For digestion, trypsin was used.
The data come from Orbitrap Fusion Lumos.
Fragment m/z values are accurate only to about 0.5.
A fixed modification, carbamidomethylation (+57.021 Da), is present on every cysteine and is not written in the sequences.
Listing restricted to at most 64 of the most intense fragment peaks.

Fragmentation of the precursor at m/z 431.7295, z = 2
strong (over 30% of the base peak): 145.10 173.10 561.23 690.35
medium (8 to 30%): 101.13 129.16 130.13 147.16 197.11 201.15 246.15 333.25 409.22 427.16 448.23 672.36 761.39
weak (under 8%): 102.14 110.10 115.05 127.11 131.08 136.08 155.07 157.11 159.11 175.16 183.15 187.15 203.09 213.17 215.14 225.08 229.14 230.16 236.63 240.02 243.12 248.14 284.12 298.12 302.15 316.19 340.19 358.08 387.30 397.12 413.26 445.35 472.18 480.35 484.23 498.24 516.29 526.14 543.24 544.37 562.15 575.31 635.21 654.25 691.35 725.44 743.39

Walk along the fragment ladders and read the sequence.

Since the precursor at m/z 431.7295 has charge 2+, its neutral mass is 861.444 Da.

Here is the y series, read from the C-terminus and starting from water plus a proton (19.018):
y1 147.16: +128.14 = K/Q
y2 246.15: +98.99 = V
y3 333.25: +87.10 = S
y4 448.23: +114.98 = D
y5 561.23: +113.00 = L/I
y6 690.35: +129.12 = E
y7 761.39: +71.04 = A
Whole peptide (MH+) minus the last y ion: 101.06 = T

b series (read from the N-terminus; start 1.007, a proton):
b2 173.10: +172.09 = a gap, perhaps A + T, or D + G
b3 302.15: +129.05 = E

Peptide match TAEIDSVK; calc. mass 861.444 Da. The ladders do not distinguish L from I or K from Q.

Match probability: 99%
Annotated peaks: 129.16 y1-H2O+ | 145.10 a2+ | 147.16 y1+ | 155.07 b2-H2O+ | 173.10 b2+ | 229.14 y2-NH3+ | 246.15 y2+ | 284.12 b3-H2O+ | 302.15 b3+ | 316.19 y3-NH3+ | 333.25 y3+ | 397.12 b4-H2O+ | 448.23 y4+ | 543.24 y5-H2O+ | 561.23 y5+ | 562.15 y5+ iso1 | 672.36 y6-H2O+ | 690.35 y6+ | 691.35 y6+ iso1 | 743.39 y7-H2O+ | 761.39 y7+